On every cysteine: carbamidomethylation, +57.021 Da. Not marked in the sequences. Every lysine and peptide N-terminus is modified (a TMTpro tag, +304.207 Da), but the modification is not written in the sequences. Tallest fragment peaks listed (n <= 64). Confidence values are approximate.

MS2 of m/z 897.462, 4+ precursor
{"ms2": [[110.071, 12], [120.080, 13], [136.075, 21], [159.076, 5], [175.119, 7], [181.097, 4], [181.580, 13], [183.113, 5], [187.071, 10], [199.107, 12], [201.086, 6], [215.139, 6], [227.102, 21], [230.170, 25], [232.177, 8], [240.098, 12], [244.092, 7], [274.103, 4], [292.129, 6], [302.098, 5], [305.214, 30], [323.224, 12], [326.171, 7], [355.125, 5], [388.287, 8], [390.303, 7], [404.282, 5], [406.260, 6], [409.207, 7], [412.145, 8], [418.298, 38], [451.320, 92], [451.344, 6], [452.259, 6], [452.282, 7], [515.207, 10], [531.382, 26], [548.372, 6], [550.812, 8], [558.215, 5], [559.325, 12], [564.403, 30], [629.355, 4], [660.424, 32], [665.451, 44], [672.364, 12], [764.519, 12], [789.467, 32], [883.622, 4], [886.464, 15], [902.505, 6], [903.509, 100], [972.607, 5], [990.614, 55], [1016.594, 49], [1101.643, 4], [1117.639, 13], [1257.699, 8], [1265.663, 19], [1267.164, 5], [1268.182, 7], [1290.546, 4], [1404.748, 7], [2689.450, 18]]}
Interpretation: ILEENITSAEASGEQQDGEYQPEVTLK (secure)
Mods: only the fixed ones; Elemental formula: C142[13C]14H250N34[15N]4O57; Intensity explained: 70%; Protein: SRSF protein kinase 2 (Srpk2, A0A0R4J124)
Peak assignments: [(451.32, "y1"), (564.40, "y2"), (665.45, "y3"), (764.52, "y4"), (990.61, "y6"), (418.30, "b1"), (531.38, "b2"), (660.42, "b3"), (789.47, "b4"), (903.51, "b5"), (1016.59, "b6"), (1117.64, "b7"), (1404.75, "b10"), (972.61, "y6-18"), (1101.64, "y7-17"), (1257.70, "b9-18"), (390.30, "a1"), (159.08, "int SA"), (187.07, "int GE"), (199.11, "int PE-28"), (201.09, "int AE"), (215.14, "int IT"), (227.10, "int PE"), (244.09, "int EN"), (274.10, "int SGE"), (292.13, "int YQ"), (302.10, "int DGE"), (326.17, "int PEV"), (136.08, "immonium Y"), (305.21, "intact tag")]

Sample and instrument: The origin of the sample is Mus musculus. Sample conditions: material: chondrocytes; extract: total protein (unenriched); fraction: 04. Peptides were produced with trypsin as the protease. Acquired on Orbitrap Fusion Lumos.